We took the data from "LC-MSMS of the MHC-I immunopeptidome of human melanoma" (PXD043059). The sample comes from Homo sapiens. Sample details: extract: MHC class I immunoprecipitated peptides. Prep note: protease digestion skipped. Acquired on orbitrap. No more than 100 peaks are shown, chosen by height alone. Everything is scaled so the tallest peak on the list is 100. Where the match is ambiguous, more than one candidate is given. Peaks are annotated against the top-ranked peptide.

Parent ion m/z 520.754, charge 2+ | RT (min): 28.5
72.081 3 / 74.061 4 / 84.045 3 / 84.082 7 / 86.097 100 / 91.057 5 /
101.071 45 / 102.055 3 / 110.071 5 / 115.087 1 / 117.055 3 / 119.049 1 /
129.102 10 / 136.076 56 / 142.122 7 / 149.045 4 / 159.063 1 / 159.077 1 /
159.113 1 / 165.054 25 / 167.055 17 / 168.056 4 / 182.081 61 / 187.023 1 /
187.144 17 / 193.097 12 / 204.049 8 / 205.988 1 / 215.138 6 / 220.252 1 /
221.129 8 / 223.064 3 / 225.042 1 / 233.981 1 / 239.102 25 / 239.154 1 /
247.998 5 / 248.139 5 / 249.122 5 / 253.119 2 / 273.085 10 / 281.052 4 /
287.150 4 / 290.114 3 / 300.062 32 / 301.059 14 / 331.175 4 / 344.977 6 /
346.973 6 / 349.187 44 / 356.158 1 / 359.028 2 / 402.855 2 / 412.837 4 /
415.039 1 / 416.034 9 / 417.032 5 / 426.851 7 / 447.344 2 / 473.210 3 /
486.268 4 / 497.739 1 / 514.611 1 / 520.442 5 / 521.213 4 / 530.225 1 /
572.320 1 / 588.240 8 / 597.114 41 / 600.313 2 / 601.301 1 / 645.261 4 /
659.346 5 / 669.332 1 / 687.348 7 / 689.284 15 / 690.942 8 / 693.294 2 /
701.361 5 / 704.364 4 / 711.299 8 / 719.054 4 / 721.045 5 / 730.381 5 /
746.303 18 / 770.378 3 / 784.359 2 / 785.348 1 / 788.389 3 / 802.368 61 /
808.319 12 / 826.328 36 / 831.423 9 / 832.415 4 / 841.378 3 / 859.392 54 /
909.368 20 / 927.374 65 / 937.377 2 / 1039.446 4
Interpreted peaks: 182.081 [y1 +Y], 253.119 [y2 +A], 572.320 [b5], 701.361 [b6 +E], 788.389 [b7 +S], 770.378 [b7-H2O], 159.113 [a2], 72.081 [imm. V], 74.061 [imm. T], 84.045 [imm. E-H2O], 101.071 [imm. Q], 102.055 [imm. E], 136.076 [imm. Y]
Putative peptide: SVRQTESAY (90%)
PTMs: none | Molecular formula: C43H69N13O17 | Calculated monoisotopic mass: 1039.4934 Da | Explained intensity: 18% | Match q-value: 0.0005 | Protein: Chromodomain Y-like protein (CDYL, Q9Y232) | Measured neutral mass: 1039.493 Da